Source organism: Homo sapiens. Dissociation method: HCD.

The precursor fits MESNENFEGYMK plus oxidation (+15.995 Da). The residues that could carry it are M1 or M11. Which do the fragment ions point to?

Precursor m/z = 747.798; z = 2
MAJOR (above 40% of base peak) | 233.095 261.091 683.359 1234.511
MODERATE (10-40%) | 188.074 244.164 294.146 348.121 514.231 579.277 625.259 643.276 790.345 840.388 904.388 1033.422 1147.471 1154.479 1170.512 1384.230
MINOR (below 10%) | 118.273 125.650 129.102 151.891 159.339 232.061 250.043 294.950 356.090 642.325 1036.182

The site of modification is M11; the peptide is MESNENFEGYM(ox)K. Ion(s) b2 at 261.091, y4 at 514.231 and y10 at 1234.511: match for M11, no match for M1.

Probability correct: 99%
Peak labels: y1-H2O = 129.102; a2 = 233.095; b2 = 261.091; y2 = 294.146; b3 = 348.121; y4 = 514.231; y5-CH4SO = 579.277; y5-H2O = 625.259; y5 = 643.276; y6 = 790.345; y7-CH4SO = 840.388; y7 = 904.388; y8 = 1033.422; y9 = 1147.471; y10-CH4SO = 1170.512; y10 = 1234.511